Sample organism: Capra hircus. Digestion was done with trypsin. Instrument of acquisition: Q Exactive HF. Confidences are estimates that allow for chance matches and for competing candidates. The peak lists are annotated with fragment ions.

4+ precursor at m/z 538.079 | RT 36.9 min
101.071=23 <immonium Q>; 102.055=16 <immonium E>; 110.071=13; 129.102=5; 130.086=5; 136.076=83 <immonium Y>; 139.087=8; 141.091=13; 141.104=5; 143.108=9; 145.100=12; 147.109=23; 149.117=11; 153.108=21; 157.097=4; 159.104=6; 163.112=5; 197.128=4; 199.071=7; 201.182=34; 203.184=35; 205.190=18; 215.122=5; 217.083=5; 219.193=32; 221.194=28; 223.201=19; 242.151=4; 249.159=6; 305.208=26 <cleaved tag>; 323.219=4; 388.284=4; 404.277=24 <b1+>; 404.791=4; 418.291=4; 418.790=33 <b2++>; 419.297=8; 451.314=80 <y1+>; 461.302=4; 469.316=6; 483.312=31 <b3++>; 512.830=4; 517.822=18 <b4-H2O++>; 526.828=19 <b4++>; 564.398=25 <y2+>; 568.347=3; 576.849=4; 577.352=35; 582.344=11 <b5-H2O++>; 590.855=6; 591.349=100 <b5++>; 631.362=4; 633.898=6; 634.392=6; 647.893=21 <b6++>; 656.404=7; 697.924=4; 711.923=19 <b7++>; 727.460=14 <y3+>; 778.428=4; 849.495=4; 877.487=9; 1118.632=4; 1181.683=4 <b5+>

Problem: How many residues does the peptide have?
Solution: The peptide has 10 residues.

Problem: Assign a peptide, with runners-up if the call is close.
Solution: (itraq8)-VK(itraq8)ESEIQYLK(itraq8) (confidence 99%)

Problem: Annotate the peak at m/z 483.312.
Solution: The ion at m/z 483.312 is b3++, corresponding to the first 3 residues (VKE), charge 2+.

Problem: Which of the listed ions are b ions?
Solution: b1, b2, b3, b4, b5, b6 and b7.

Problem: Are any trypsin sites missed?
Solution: Cleavage did not occur after K2; the total is 1.